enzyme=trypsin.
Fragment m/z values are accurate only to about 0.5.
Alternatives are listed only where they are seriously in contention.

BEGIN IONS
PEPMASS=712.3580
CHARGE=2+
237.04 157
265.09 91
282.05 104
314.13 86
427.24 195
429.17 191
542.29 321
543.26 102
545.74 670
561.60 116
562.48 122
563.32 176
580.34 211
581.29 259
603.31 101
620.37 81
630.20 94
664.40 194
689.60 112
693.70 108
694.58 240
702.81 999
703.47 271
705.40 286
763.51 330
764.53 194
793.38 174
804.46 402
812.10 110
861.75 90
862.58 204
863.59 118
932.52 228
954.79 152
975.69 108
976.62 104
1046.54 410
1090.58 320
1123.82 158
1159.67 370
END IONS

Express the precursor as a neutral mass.
The value is 1422.701 Da, the product of (m/z − 1.00728) and 2.

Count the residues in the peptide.
Residues: 11.

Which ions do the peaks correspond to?
y2 = 314.13 | y3 = 427.24 | y4 = 542.29 | y5 = 705.40 | y6 = 804.46 | y7 = 932.52 | y8 = 1046.54 | y9 = 1159.67 | y9^2+ = 580.34 | b2 = 265.09 | b5 = 620.37 | b5-17 = 603.31 | a2 = 237.04 | p-18^2+ = 703.47 | y4 isotope = 543.26

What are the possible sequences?
TYLNQVYDIER(+10.01)
Conf.: very high, 99%

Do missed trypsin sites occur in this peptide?
None were missed.